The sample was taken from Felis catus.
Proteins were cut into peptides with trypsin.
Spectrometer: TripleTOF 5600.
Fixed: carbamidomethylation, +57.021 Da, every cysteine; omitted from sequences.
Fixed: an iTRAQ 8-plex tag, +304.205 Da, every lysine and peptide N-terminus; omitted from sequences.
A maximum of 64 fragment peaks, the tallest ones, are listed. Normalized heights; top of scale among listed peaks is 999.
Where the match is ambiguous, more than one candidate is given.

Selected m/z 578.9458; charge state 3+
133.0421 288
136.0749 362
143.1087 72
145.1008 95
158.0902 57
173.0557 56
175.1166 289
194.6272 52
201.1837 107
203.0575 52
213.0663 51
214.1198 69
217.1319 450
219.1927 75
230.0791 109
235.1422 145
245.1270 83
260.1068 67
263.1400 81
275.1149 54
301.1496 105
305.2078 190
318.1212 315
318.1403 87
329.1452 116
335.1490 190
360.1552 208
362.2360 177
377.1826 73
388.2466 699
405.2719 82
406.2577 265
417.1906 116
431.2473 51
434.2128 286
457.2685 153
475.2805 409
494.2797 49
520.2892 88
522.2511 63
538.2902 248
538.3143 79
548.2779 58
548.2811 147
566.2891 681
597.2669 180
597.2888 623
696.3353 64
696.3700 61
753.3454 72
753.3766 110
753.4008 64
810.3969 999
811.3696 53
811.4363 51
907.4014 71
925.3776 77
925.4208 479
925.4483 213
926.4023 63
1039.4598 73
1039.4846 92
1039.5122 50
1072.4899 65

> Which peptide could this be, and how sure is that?
TCPFDGGVYVCR (0.99)

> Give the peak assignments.
175.1166 = y1 | 335.1490 = y2 | 434.2128 = y3 | 597.2888 = y4 | 753.3766 = y6 | 377.1826 = y6^2+ | 925.4208 = y8 | 1072.4899 = y9 | 406.2577 = b1 | 566.2891 = b2 | 810.3969 = b4 | 925.4483 = b5 | 1039.4846 = b7 | 158.0902 = y1-17 | 318.1212 = y2-17 | 417.1906 = y3-17 | 907.4014 = y8-18 | 548.2811 = b2-18 | 538.2902 = a2 | 173.0557 = int DG | 214.1198 = int GGV | 217.1319 = int PF-28 | 230.0791 = int DGG | 235.1422 = int VY-28 | 245.1270 = int PF | 260.1068 = int VC | 263.1400 = int VY | 329.1452 = int DGGV | 360.1552 = int PFD | 133.0421 = imm(C(cam)) | 136.0749 = imm(Y)

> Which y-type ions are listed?
y1, y2, y3, y4, y6, y8 and y9.

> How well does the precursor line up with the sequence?
Theoretical m/z 578.9463; mass error -0.9 ppm.